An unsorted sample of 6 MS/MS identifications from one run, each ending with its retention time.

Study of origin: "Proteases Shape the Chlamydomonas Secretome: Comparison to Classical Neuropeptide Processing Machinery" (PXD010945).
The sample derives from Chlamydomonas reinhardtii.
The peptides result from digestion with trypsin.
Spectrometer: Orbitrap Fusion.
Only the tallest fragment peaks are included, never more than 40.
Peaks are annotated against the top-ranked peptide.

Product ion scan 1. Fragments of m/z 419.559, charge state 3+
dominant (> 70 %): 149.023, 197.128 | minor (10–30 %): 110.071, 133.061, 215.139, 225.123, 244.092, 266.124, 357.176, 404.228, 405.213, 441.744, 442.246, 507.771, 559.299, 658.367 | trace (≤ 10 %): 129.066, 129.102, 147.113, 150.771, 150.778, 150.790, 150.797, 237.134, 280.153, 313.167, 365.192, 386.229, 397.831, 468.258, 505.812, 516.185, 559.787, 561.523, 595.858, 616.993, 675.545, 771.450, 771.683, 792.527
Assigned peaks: 147.113 [y1+ +K], 559.299 [y4+ +HQF], 280.153 [y4++], 658.367 [y5+ +V], 771.450 [y6+ +L], 386.229 [y6++], 507.771 [y8++ +DQ], 129.102 [y1-H2O+], 404.228 [y3-H2O+], 405.213 [y3-NH3+], 441.744 [y7-NH3++], 225.123 [b2-H2O+], 215.139 [a2+], 357.176 [int LDQ], 365.192 [int VHQ], 110.071 [imm. H], 442.246 [y7-NH3++ 13C]
Hits:
#1 ELDQLVHQFK (0.99)
RT: 73.7 min

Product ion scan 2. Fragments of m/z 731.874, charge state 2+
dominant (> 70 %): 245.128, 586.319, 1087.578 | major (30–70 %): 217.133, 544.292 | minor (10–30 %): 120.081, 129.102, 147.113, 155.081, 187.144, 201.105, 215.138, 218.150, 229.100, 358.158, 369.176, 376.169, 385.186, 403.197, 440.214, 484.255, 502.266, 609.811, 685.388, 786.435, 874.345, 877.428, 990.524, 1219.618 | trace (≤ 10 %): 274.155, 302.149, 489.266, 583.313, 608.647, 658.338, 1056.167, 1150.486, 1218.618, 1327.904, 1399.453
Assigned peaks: 147.113 [y1+ +K], 218.150 [y2+ +A], 489.266 [y5+ +AAE], 586.319 [y6+ +P], 685.388 [y7+ +V], 786.435 [y8+ +T], 990.524 [y10+ +GF], 1087.578 [y11+ +P], 544.292 [y11++], 1218.618 [y12+ +M], 609.811 [y12++], 658.338 [y13++ +P], 245.128 [b2+ +FP], 376.169 [b3+ +M], 877.428 [b8+], 129.102 [y1-H2O+], 358.158 [b3-H2O+], 217.133 [a2+], 155.081 [int PG], 201.105 [int PM-CO], 229.100 [int PM], 302.149 [int PGF], 369.176 [int PAAE], 403.197 [int PGFT], 440.214 [int PAAEA], 502.266 [int PGFTV], 120.081 [imm. F], 1219.618 [y12+ 13C]
Hits:
#1 FPMPGFTVPAAEAK (0.99)
RT: 99.7 min

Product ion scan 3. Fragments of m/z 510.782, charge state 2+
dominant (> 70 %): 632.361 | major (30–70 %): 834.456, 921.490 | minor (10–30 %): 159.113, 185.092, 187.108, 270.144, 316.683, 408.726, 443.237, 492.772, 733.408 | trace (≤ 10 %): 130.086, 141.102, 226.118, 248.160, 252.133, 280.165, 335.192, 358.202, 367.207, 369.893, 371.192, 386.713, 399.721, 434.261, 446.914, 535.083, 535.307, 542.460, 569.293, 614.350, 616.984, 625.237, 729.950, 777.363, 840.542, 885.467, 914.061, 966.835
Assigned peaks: 248.160 [y2+ +TK], 335.192 [y3+ +S], 434.261 [y4+ +V], 535.307 [y5+ +T], 632.361 [y6+ +P], 316.683 [y6++], 733.408 [y7+ +T], 367.207 [y7++], 834.456 [y8+ +T], 921.490 [y9+ +S], 187.108 [b2+ +VS], 130.086 [y1-NH3+], 614.350 [y6-H2O+], 358.202 [y7-H2O++], 408.726 [y8-H2O++], 270.144 [b3-H2O+], 371.192 [b4-H2O+], 569.293 [b6-H2O+], 159.113 [a2+]
Hits:
#1 VSTTPTVSTK (0.99)
RT: 28.3 min

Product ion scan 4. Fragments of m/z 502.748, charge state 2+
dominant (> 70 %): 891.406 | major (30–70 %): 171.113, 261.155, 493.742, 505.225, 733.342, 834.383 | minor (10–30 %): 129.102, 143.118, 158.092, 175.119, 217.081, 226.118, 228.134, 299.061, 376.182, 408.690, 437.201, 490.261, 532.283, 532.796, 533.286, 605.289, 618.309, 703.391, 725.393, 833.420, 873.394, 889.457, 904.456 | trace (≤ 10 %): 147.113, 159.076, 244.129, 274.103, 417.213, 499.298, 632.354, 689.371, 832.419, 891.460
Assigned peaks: 147.113 [y1+ +K], 261.155 [y2+ +N], 376.182 [y3+ +D], 505.225 [y4+ +E], 618.309 [y5+ +I], 733.342 [y6+ +D], 834.383 [y7+ +T], 891.406 [y8+ +G], 171.113 [b2+ +IG], 129.102 [y1-H2O+], 244.129 [y2-NH3+], 408.690 [y7-H2O++], 873.394 [y8-H2O+], 437.201 [y8-H2O++], 143.118 [a2+], 493.742 [p-H2O++], 159.076 [int GT], 217.081 [int TD], 274.103 [int GTD]
Hits:
#1 IGTDIEDNK (0.99)
RT: 32.6 min

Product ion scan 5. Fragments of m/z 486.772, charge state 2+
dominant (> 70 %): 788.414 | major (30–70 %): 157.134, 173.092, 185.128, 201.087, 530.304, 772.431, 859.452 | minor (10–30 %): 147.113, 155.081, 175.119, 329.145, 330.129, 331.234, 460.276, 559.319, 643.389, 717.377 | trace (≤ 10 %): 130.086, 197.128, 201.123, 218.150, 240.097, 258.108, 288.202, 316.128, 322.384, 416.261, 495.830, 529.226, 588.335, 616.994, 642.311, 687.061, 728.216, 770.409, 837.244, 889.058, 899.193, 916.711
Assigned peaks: 147.113 [y1+ +K], 218.150 [y2+ +A], 331.234 [y3+ +L], 460.276 [y4+ +E], 588.335 [y5+ +Q], 717.377 [y6+ +E], 788.414 [y7+ +A], 859.452 [y8+ +A], 185.128 [b2+ +LA], 642.311 [b6+], 130.086 [y1-NH3+], 201.123 [y2-NH3+], 770.409 [y7-H2O+], 157.134 [a2+], 173.092 [int AE-CO], 201.087 [int AE], 240.097 [int EQ-H2O], 258.108 [int EQ], 329.145 [int AEQ]
Hits:
#1 LAAEQELAK (0.99)
RT: 38.3 min

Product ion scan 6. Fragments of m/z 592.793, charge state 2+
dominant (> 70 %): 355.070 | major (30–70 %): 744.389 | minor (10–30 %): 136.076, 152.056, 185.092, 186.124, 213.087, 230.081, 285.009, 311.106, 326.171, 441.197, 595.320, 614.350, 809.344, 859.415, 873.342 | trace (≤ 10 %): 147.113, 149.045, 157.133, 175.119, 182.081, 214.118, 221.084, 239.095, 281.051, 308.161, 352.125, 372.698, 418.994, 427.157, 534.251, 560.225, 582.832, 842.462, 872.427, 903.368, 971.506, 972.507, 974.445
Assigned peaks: 147.113 [y1+ +K], 534.251 [y5+], 744.389 [y7+ +PI], 372.698 [y7++], 859.415 [y8+ +D], 972.507 [y9+ +L], 213.087 [b2+ +DP], 326.171 [b3+ +L], 441.197 [b4+ +D], 308.161 [b3-H2O+], 185.092 [a2+]
Hits:
#1 DPLDPIDNGTK (0.99)
RT: 58.1 min